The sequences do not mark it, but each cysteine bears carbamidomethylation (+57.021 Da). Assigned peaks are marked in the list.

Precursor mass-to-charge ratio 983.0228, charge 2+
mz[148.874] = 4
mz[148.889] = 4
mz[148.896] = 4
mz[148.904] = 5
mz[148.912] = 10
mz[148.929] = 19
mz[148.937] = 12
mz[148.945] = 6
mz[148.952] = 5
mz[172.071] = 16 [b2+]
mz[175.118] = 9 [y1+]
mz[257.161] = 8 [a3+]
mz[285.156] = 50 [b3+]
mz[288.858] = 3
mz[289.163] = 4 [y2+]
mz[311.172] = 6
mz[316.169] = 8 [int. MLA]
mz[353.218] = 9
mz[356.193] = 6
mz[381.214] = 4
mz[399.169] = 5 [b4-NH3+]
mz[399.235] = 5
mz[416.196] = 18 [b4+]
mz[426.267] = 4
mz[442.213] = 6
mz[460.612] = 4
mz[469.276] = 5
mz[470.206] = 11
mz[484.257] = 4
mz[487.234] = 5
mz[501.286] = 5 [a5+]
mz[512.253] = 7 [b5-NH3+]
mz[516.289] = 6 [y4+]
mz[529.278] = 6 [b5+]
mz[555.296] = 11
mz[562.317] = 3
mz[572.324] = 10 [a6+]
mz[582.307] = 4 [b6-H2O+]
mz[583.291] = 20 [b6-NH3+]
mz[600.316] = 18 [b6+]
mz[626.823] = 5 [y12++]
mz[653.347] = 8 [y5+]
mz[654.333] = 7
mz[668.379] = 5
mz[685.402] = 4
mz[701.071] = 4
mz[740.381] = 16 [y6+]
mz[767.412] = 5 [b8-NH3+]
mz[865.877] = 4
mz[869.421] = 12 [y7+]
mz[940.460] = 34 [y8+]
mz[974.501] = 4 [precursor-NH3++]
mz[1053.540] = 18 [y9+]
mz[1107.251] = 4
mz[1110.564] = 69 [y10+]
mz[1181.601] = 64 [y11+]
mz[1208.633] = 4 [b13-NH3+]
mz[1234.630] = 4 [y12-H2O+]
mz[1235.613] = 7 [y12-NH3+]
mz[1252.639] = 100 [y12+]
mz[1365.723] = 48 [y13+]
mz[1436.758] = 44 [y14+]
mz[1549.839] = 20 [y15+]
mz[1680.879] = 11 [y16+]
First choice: NGIMLAIAAGIAESHNLNR 0.99
Modifications: none | Molecular formula: C83H141N27O26S | Monoisotopic mass: 1964.0262 Da | Explained intensity: 78% | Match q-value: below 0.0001 | Protein match: 7-cyano-7-deazaguanine synthase (queC, A0A3R8HMV7) | Taxon: Prevotella intermedia | Neutral mass: 1964.031 Da | Order not shown by the fragments: N1-G2, N16-L17

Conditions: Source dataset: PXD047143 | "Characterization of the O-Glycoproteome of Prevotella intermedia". Sample source (organism): Prevotella intermedia ATCC 25611 = DSM 20706. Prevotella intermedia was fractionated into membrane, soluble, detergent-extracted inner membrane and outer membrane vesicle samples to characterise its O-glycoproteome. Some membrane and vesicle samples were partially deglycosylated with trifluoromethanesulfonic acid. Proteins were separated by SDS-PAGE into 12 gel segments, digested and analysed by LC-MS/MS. The sample: strain: ATCC 25611. Protease used: trypsin. Acquisition was done on Orbitrap Fusion Lumos.